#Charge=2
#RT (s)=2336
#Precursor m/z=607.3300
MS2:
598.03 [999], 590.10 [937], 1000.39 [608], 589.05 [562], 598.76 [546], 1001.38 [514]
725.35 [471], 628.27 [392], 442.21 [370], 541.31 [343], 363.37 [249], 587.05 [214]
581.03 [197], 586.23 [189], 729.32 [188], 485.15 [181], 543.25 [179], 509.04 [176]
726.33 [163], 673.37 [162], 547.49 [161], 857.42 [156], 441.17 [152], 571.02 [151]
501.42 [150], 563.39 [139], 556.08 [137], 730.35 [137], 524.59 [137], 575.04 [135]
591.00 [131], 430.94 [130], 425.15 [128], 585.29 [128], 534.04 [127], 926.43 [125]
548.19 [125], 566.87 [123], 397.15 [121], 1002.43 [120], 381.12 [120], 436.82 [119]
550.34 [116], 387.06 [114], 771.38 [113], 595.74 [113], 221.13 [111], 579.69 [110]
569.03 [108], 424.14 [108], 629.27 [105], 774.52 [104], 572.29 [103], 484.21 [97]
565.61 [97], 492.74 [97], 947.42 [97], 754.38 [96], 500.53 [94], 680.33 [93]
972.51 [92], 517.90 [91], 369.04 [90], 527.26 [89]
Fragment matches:
484.21 y4
485.15 b5
541.31 y5
543.25 y10(2+)
586.23 b6
598.03 prec-H2O(2+)
628.27 y6
629.27 y6 iso1
673.37 b7
729.32 y7
857.42 y8
926.43 b10
972.51 y9
Hits:
* GALDQTSGPVLR 0.99
PTMs: none | Theoretical neutral mass: 1212.6463 Da | Precursor error: -0.7 ppm | Intensity explained: 25% | Cleavages seen: 8 of 11 | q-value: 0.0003

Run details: Digest: trypsin. Fragmentation by CID. Fragment masses are of low resolution, good to about 0.5 m/z.